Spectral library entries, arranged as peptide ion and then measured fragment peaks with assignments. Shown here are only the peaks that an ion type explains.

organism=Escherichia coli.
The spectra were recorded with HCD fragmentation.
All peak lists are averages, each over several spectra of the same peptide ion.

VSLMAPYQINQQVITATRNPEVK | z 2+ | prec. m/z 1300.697
```text
229.155: 7 y(2)-NH3
246.181: 11 y(2)
261.123: 7 internal PY
282.181: 35 b(3)-H2O
300.192: 25 b(3)
389.182: 44 internal PYQ
403.198: 28 internal SLMA
431.233: 11 b(4)
472.278: 29 y(4)
474.275: 12 a(5)
502.268: 28 b(5)
586.320: 9 y(5)
616.308: 8 internal PYQIN
742.421: 14 y(6)
744.370: 10 b(7)-H2O
843.468: 23 y(7)
872.429: 11 b(8)-H2O
890.442: 10 b(8)
914.506: 25 y(8)
920.007: 8 y(16)(2+)
998.523: 7 y(9)-NH3
1003.527: 12 b(9)
1015.553: 57 y(9)
1041.554: 21 y(18)-NH3(2+)
1050.066: 100 y(18)(2+)
1077.072: 9 y(19)-NH3(2+)
1085.585: 39 y(19)(2+)
1128.639: 43 y(10)
1151.109: 16 y(20)(2+)
1207.650: 12 y(21)(2+)
1227.705: 27 y(11)
1291.697: 12 parent-H2O(2+)
1292.192: 31 parent-NH3(2+)
1355.763: 24 y(12)
1466.796: 7 y(13)-NH3
1472.752: 7 b(13)
1483.825: 20 y(13)
1580.839: 10 y(14)-NH3
1597.866: 65 y(14)
1710.953: 33 y(15)
1839.009: 17 y(16)
2002.076: 11 y(17)
2082.101: 13 y(18)-NH3
2099.118: 91 y(18)
2129.120: 14 b(19)
2170.167: 17 y(19)
```
Confidence: 99%

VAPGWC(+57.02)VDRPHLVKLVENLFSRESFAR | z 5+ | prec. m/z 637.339
```text
246.156: 8 y(2)
341.160: 31 internal PGW
480.255: 23 y(4)
500.254: 33 y(8)(2+)
501.193: 18 internal PGWC(+57.02)
556.794: 9 y(9)(2+)
565.981: 9 y(14)(3+)
603.316: 63 y(25)(5+)
603.521: 88 y(25)(5+) 13C
603.720: 63 y(25)(5+) 13C2
603.920: 26 y(25)(5+) 13C3
609.299: 8 y(5)
613.817: 63 y(10)(2+)
678.337: 100 y(11)(2+)
715.285: 28 internal PGWC(+57.02)VD
727.873: 66 y(12)(2+)
766.772: 23 y(19)(3+)
784.412: 83 y(13)(2+)
835.418: 9 y(7)-NH3
838.128: 23 y(21)(3+)
848.464: 64 y(14)(2+)
889.482: 10 y(15)-NH3(2+)
891.482: 21 y(22)(3+)
897.998: 28 y(15)(2+)
972.522: 18 y(24)(3+)
972.841: 27 y(24)(3+) 13C
982.471: 9 y(8)-NH3
```
Confidence: 99%

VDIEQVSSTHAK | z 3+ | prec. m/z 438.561
```text
110.070: 10 H immonium
129.100: 100 y(1)-H2O
130.085: 7 y(1)-NH3
147.111: 14 y(1)
187.105: 7 a(2)
200.137: 22 y(2)-H2O
201.121: 42 y(2)-NH3
215.100: 12 b(2)
218.148: 17 y(2)
355.204: 11 y(3)
420.714: 10 y(8)-NH3(2+)
484.742: 6 y(9)-H2O(2+)
630.314: 48 y(6)
729.380: 22 y(7)
857.433: 11 y(8)
986.482: 9 y(9)
```
Confidence: 99%

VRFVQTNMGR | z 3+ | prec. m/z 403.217
```text
84.045: 100 Q-NH3 immonium
87.056: 25 N immonium
101.072: 56 Q immonium
104.053: 22 M immonium
112.087: 19 R-NH3 immonium
120.081: 85 b(2)-NH3(2+)
158.093: 20 y(1)-NH3
175.120: 51 y(1)
215.115: 15 y(2)-NH3
232.141: 63 y(2)
239.150: 31 b(2)-NH3
256.177: 36 b(2)
363.181: 69 y(3)
375.250: 31 a(3)
460.198: 28 y(4)-NH3
474.320: 36 a(4)
477.224: 51 y(4)
502.315: 75 b(4)
561.247: 12 y(5)-NH3
578.272: 63 y(5)
630.373: 30 b(5)
689.304: 12 y(6)-NH3
```
Confidence: 99%

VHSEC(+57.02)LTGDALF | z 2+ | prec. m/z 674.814
```text
110.072: 39 H immonium
120.081: 94 F immonium
166.086: 78 y(1)
237.135: 29 b(2)
244.093: 17 internal GDA
274.103: 35 internal TGD
279.170: 35 y(2)
345.140: 10 internal TGDA
405.184: 12 b(7)-H2O(2+)
414.189: 28 b(7)(2+)
453.209: 9 b(4)
491.208: 14 b(9)-H2O(2+)
500.213: 11 b(9)(2+)
613.239: 28 b(5)
726.323: 58 b(6)
809.360: 16 b(7)-H2O
827.370: 16 b(7)
999.419: 77 b(9)
1042.462: 15 a(10)
1052.446: 14 b(10)-H2O
1070.456: 100 b(10)
```
Confidence: 99%